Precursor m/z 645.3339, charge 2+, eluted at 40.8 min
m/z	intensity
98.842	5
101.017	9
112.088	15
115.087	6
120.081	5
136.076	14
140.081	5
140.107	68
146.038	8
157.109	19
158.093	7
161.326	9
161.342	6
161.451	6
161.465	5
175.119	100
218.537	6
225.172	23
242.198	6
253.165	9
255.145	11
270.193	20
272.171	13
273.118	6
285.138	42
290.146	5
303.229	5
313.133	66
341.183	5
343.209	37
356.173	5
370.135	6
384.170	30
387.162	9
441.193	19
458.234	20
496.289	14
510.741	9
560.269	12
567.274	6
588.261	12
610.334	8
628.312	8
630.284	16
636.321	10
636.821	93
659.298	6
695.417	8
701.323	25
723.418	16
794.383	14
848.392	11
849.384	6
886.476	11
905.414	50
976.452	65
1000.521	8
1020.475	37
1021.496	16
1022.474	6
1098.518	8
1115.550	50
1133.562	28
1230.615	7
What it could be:
- RLPENLYNDR [0.99]
Modifications: none
Cleavages seen: 8 of 9
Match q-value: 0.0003
Protein's organism: Homo sapiens
Neutral mass: 1288.653 Da
Residues whose order the peaks leave open: P3-E4
Ions assigned: immonium R-17 at 112.09, immonium Y at 136.08, y(1)-18 at 157.11, y(1)-17 at 158.09, y(1) at 175.12, a(2) at 242.20, b(2)-17 at 253.17, b(2) at 270.19, y(2)-17 at 273.12, y(2) at 290.15, y(3)-17 at 387.16, b(4) at 496.29, y(8)(2+) at 510.74, b(5) at 610.33, precursor-18(2+) at 636.32, precursor-17(2+) at 636.82, a(6) at 695.42, b(6) at 723.42, y(6) at 794.38, b(7) at 886.48, y(7)-18 at 905.41, b(8) at 1000.52, y(8) at 1020.48, b(9)-17 at 1098.52, b(9) at 1115.55, y(9) at 1133.56

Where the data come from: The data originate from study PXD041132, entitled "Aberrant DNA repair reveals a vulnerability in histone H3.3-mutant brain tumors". Organism(s): Homo sapiens. The protein sample was treated with trypsin for digestion. MS2 spectra: HCD, acquired on Q Exactive HF.